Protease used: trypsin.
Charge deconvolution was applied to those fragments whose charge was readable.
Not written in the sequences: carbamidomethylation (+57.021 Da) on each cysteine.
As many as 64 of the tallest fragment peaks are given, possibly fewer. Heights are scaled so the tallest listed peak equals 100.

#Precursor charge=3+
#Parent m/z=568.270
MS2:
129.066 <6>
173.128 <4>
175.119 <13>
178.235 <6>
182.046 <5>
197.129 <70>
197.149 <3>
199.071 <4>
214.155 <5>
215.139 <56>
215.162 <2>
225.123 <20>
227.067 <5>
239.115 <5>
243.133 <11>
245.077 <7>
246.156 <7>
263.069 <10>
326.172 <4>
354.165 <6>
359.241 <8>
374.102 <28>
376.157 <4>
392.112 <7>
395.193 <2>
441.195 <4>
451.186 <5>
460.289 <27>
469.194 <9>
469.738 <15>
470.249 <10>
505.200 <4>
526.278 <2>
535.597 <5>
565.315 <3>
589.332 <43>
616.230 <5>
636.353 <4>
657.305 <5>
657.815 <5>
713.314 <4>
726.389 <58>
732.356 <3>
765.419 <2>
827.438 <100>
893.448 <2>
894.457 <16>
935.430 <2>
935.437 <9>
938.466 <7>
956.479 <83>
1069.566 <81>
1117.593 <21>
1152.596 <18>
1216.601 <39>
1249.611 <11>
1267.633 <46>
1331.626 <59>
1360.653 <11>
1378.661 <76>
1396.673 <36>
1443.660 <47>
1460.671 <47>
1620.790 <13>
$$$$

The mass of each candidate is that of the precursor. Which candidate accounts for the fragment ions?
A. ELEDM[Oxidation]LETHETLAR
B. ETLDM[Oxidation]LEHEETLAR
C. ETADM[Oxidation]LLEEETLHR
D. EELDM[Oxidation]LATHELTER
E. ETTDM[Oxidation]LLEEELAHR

Answer: A
Compare the matched b and y ions: 13 for A, 5 for B, 1 for C, 5 for D and 1 for E.

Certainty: firm, 99%
Ions assigned: y1+ = 175.119; y2+ = 246.156; y3+ = 359.241; y4+ = 460.289; y5+ = 589.332; y6+ = 726.389; y7+ = 827.438; y8+ = 956.479; y9+ = 1069.566; y10+ = 1216.601; y11+ = 1331.626; y12+ = 1460.671; b2+ = 243.133; y8-H2O+ = 938.466; y8-H2O++ = 469.738; y9-H2O++ = 526.278; y10-CH4SO+ = 1152.596; y11-CH4SO+ = 1267.633; y12-CH4SO+ = 1396.673; b2-H2O+ = 225.123; b3-H2O+ = 354.165; b4-H2O+ = 469.194; b5-H2O+ = 616.230; a2+ = 215.139; int. ED-H2O = 227.067; int. TH = 239.115; int. ED = 245.077; int. DM[Oxidation] = 263.069; int. EDM[Oxidation]-H2O = 374.102; int. DM[Oxidation]L = 376.157; int. EDM[Oxidation] = 392.112; int. LEDM[Oxidation] = 505.200